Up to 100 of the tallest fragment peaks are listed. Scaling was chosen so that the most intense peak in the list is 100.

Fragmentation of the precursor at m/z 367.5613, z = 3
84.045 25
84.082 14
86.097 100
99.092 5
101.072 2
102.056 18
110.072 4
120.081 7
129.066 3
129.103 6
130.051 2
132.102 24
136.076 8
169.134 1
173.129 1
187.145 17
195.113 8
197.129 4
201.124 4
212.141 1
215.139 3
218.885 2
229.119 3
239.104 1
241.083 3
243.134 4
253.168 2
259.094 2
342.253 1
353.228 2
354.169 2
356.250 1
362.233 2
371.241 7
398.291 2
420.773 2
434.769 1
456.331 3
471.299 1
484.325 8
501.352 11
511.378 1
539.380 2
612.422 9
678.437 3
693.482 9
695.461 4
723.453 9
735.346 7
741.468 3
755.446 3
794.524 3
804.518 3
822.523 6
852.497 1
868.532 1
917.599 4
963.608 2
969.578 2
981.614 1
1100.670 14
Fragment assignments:
y1 +L 132.102
b2 +TL 215.139
b3 +R 371.241
b4 +L 484.325
b5 +K 612.422
b6²⁺ +V 356.250
b7²⁺ +E 420.773
b8 +E 969.578
y2-H2O 243.134
y7-H2O 868.532
y7-H2O²⁺ 434.769
y8-H2O 981.614
b2-H2O 197.129
b3-H2O 353.228
b6-H2O 693.482
b7-H2O 822.523
a2 187.145
a4 456.331
p 1100.670
internal VE-CO 201.124
internal VE 229.119
internal EE-H2O 241.083
internal EE 259.094
internal RLK 398.291
imm E-H2O 84.045
imm K-NH3 84.082
imm L/I 86.097
imm E 102.056
Best candidate: TLRLKVEEL
Reliability: 99%
Modified residues: none
Intensity explained: 71%
Backbone bonds with an ion: 7 of 8
Protein match: Mitotic spindle assembly checkpoint protein MAD1 (MAD1L1, Q9Y6D9)
Position in protein: 500-508
Observed mass: 1099.662 Da
Stretches of unproven order: T1-L2

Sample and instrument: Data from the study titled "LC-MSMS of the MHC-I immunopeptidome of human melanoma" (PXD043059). Taxonomy: Homo sapiens. Recorded for this sample: extract: MHC class I immunoprecipitated peptides. These are peptides measured without any protease digest. Spectra from orbitrap.